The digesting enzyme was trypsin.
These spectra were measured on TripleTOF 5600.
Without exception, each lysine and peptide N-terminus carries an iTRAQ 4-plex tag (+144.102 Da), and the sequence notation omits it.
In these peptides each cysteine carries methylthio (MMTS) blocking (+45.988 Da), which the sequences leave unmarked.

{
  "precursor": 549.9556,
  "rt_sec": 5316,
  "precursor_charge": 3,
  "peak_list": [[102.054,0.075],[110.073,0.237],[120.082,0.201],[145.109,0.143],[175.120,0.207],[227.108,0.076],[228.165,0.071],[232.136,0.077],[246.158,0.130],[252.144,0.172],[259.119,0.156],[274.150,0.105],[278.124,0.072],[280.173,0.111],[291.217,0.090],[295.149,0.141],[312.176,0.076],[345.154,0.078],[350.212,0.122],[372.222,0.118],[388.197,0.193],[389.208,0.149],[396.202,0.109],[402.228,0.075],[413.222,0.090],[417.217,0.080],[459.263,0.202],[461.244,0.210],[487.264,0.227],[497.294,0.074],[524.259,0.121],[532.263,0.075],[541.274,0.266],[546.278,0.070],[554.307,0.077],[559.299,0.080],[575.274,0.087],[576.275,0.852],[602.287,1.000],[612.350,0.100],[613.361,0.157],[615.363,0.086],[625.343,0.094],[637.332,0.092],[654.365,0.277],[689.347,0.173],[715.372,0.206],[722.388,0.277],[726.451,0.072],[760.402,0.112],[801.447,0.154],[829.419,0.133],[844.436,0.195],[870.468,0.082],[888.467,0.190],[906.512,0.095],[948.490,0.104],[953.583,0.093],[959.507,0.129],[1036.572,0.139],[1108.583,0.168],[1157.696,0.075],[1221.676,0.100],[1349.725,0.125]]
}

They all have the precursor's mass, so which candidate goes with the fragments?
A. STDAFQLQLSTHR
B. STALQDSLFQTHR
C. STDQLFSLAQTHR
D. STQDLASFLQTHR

D

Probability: 99%
Assignments: 175.120 = y1 | 312.176 = y2 | 413.222 = y3 | 541.274 = y4 | 654.365 = y5 | 801.447 = y6 | 888.467 = y7 | 959.507 = y8 | 461.244 = b3 | 576.275 = b4 | 689.347 = b5 | 760.402 = b6 | 295.149 = y2-NH3 | 396.202 = y3-NH3 | 524.259 = y4-NH3 | 637.332 = y5-NH3 | 870.468 = y7-H2O | 829.419 = b7-H2O | 110.073 = immonium H | 120.082 = immonium F | 145.109 = tag ion